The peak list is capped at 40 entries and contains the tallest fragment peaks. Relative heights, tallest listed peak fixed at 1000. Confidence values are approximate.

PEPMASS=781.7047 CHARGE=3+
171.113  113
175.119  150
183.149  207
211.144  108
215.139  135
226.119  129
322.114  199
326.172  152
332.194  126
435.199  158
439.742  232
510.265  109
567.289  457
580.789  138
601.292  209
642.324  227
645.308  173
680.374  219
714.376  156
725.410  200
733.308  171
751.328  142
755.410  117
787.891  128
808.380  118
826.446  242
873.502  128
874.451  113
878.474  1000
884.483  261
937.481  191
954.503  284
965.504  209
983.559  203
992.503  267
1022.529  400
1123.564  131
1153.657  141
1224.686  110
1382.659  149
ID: SDIGTGGYPIDGSTGSPTIGFSTR
Confidence: 0.90
PTMs: none | Molecular formula: C100H155N27O38 | Calculated mass: 2342.1026 Da | Backbone bonds with an ion: 10 of 23 | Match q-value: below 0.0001
Peak annotations: 171.11: internal IG; 175.12: y1; 183.15: internal PI-CO; 211.14: internal PI; 215.14: internal TI; 326.17: internal PID; 439.74: y8^2+; 510.27: y4; 567.29: y5; 680.37: y6; 733.31: b8-H2O; 751.33: b8; 787.89: y16-H2O^2+; 878.47: y8; 965.50: y9; 1022.53: y10; 1123.56: y11; 1382.66: y14

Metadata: The sample was taken from Maribacter sp. MAR_2009_72. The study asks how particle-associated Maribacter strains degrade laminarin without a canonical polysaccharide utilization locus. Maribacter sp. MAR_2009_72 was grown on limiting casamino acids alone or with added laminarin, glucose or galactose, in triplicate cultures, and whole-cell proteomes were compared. The sample: strain: MAR_2009_72 (DSM 29384); material: cells; medium: HaHa_100V with 0.3 g/L casamino acids; treatment: galactose; dose: 2 g/L; time: harvest at OD600 0.25. The proteins were cleaved with trypsin. MS2 spectra: HCD, acquired on Q Exactive HF.